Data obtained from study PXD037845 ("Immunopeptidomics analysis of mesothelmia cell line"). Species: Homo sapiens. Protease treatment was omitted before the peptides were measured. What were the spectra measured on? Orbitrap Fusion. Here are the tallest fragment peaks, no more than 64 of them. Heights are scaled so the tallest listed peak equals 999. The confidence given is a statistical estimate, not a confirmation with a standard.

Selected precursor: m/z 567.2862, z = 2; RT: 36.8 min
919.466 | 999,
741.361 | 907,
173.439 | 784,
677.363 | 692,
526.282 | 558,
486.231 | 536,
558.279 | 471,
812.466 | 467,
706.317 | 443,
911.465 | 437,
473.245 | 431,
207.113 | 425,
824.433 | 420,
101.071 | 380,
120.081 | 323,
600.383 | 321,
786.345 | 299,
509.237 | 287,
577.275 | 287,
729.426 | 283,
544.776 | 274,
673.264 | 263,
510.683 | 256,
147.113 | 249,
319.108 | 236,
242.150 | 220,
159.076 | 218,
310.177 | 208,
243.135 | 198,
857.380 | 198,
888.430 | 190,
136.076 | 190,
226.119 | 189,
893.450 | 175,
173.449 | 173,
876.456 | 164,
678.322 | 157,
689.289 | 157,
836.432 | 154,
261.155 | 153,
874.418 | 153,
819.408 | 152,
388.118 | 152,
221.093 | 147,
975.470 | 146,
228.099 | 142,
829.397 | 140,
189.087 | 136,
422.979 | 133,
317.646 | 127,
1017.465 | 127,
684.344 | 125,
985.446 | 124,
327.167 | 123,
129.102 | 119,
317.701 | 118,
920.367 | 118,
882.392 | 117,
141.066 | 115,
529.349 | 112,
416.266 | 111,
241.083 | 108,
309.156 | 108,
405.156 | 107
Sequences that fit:
#1 QEM(+15.99)ERLAQL (99%)
Calculated mass: 1132.5547 Da
Precursor error: +2.8 ppm
Share of listed intensity explained: 23%
Bond coverage: 4 of 8
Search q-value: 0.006
Protein: Cullin-7 (CUL7, Q14999)
Position in protein: 1237-1245
Species: Homo sapiens
Measured neutral mass: 1132.558 Da
Stretches of unproven order: Q1-E2, R5-A7, Q8-L9
Identified fragments:
101.071 a_1
241.083 b_2-NH3
242.150 y_2-H2O
243.135 y_2-NH3
388.118 b_3-NH3
558.279 prec-H2O²⁺
600.383 y_5
673.264 b_5-NH3
729.426 y_6
786.345 b_6-NH3
812.466 y_7-CH4SO
857.380 b_7-NH3
874.418 b_7
876.456 y_7
985.446 b_8-NH3